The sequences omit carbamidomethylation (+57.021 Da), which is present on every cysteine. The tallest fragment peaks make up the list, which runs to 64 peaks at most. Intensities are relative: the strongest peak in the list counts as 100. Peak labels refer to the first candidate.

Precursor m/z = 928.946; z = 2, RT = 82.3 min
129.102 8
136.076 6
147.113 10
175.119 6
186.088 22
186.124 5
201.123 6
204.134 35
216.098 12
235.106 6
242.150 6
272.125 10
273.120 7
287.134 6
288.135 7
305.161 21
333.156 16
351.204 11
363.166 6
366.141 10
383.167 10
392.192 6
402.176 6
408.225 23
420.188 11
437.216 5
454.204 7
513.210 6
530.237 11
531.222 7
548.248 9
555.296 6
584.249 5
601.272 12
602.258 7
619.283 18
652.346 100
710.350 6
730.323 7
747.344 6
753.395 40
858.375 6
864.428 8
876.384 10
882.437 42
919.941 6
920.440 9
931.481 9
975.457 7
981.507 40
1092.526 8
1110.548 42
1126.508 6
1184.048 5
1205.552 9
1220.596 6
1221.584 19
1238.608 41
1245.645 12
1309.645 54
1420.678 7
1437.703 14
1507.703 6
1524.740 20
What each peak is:
652.346 → y6
1309.645 → y12
882.437 → y8
1110.548 → y10
1238.608 → y11
753.395 → y7
981.507 → y9
204.134 → y2
408.225 → y4
186.088 → b3
305.161 → a4
1524.740 → y14
1221.584 → y11-NH3
619.283 → b7
333.156 → b4
1437.703 → y13
601.272 → b7-H2O
216.098 → int SQ
530.237 → b6-H2O
351.204 → y3
420.188 → b5
147.113 → y1
876.384 → b9
548.248 → b6
1205.552 → b12
920.440 → parent-NH3^2
129.102 → y1-H2O
864.428 → y8-H2O
531.222 → b6-NH3
602.258 → b7-NH3
975.457 → b10
730.323 → b8-NH3
1420.678 → y13-NH3
747.344 → b8
235.106 → int FS
710.350 → y13-H2O^2
919.941 → parent-H2O^2
392.192 → a5
1220.596 → y11-H2O
858.375 → b9-H2O
1507.703 → y14-NH3
363.166 → int FSQ
555.296 → y5
287.134 → int SQA
402.176 → b5-H2O
186.124 → y2-H2O
Proposed sequence: GGAFSQAQEVETPFGFGK [near certain]
Elemental formula: C84H121N21O27
Calculated monoisotopic mass: 1855.8741 Da
Bond coverage: 15 of 17
From protein: Rme-1 (WBGene00115983, A0A2A6C956)
Protein positions: 453-470
Organism: Pristionchus pacificus
Precursor neutral mass: 1855.877 Da
Stretches of unproven order: G1-A3

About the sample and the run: Species listed for the study: Caenorhabditis briggsae and Pristionchus pacificus. The study tests whether the nematode GTSF-1 binds the RNA-dependent RNA polymerase RRF-3, rather than PIWI, across nematode species, and maps the binding domain. Immunoprecipitation with mass spectrometry of GTSF-1 from gravid adult lysates of C. briggsae and P. pacificus was compared with rabbit IgG control pull-downs or gtsf-1 deletion animals, with 4 biological replicates. Recorded for this sample: material: whole animals (gravid adults); genotype: wild type; treatment: IgG control (rabbit IgG); time: adult; extract: immunoprecipitation. Cleavage enzyme: trypsin. Instrument and fragmentation method: Q Exactive Plus, HCD.